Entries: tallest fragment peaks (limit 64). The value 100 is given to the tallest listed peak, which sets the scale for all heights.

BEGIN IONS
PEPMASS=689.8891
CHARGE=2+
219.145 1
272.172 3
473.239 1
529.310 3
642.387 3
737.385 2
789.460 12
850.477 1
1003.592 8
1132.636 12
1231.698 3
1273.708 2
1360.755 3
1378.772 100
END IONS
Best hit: FVEK[hydroxyisobutyryl]FIEKPR - 90%
Molecular formula: C66H103N15O17
Precursor mass error: -1.4 ppm
Share of listed intensity explained: 96%
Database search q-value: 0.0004
Termini: one end was not made by the enzyme
Order taken from the database: E7-K8, P9-R10
Ions assigned: y2 at 272.172, y4 at 529.310, y5 at 642.387, y6 at 789.460, y7 at 1003.592, y8 at 1132.636, y9 at 1231.698, b5 at 737.385, b6 at 850.477, a2 at 219.145, prec at 1378.772

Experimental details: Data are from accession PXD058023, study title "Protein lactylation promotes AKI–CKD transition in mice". The sample was taken from Mus musculus. Conditions of this sample: material: kidney. Digestion enzyme: trypsin. The mass spectrometer was timsTOF Pro. These are deconvoluted peaks, so an ion of higher charge, the precursor included, can appear at its 1+ m/z.